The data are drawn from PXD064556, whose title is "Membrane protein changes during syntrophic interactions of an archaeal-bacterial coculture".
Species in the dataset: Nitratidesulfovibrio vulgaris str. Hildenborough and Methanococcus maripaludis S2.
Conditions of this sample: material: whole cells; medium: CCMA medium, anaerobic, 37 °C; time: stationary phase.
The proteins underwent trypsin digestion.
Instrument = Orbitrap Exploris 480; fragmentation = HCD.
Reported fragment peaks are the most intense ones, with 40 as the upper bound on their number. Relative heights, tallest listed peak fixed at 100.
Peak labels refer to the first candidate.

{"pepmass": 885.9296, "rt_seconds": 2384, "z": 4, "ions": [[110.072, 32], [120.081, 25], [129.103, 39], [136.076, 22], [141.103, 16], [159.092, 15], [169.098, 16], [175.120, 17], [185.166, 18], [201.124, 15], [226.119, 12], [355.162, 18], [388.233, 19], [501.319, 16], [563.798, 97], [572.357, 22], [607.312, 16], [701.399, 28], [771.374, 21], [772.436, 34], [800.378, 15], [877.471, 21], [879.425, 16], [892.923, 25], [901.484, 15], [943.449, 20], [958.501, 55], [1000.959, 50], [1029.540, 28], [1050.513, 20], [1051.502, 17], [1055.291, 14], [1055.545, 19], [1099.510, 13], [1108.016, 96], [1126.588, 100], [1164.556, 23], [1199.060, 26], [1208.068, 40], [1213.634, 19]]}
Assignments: 110.072: immonium H; 120.081: immonium F; 141.103: internal PA-CO; 159.092: immonium W; 169.098: internal PA; 175.120: y1; 201.124: internal LS; 226.119: internal PAG; 355.162: internal PAGE; 388.233: y4; 501.319: y5; 563.798: y12++; 572.357: y6; 607.312: y13++; 701.399: y7; 771.374: b13++; 772.436: y8; 892.923: b15++; 901.484: y9; 943.449: b16++; 958.501: y10; 1000.959: b17++; 1029.540: y11; 1099.510: b19-NH3++; 1108.016: b19++; 1126.588: y12; 1164.556: b20++; 1199.060: b21-H2O++; 1208.068: b21++; 1213.634: y13
Candidate: HGQSAWNLENRFTGWTDVDLSPAGEAEALAAAR
Confidence: firm
Alternatives: none
Modifications: none | Elemental formula: C154H230N46O51 | Calculated mass: 3539.6818 Da | Explained intensity: 82% | From protein: 2,3-bisphosphoglycerate-dependent phosphoglycerate mutase (gpmA, Q727C0) | Precursor neutral mass: 3539.689 Da | Residues the ladder does not order: H1-T13, G14-W15, V18-D19